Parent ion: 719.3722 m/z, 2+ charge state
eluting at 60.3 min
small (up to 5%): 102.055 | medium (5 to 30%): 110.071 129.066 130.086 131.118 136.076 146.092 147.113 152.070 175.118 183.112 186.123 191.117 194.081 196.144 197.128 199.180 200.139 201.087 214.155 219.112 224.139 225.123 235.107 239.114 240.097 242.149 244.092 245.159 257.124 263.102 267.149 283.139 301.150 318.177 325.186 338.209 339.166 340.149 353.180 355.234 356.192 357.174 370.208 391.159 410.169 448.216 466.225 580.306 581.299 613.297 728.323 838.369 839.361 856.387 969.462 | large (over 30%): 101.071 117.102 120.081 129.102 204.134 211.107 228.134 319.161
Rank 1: VQELLQDFFNGK, 0.90
Mods: none
Chemical formula: C66H100N16O20
Calculated mass: 1436.7300 Da
Precursor mass error: -0.1 ppm
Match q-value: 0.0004
Order not fixed by the main ion series: V1-Q2, L4-F9
Annotation: 147.113 is y1, 204.134 is y2, 318.177 is y3, 228.134 is b2, 357.174 is b3, 129.102 is y1-H2O, 130.086 is y1-NH3, 186.123 is y2-H2O, 301.150 is y3-NH3, 448.216 is y4-NH3, 838.369 is y7-NH3, 211.107 is b2-NH3, 339.166 is b3-H2O, 340.149 is b3-NH3, 200.139 is a2, 355.234 is internal LLQ, 391.159 is internal QDF, 410.169 is internal DFF, 101.071 is imm(Q), 102.055 is imm(E), 120.081 is imm(F)

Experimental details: Peptides were produced with trypsin as the protease. Dissociation method: HCD.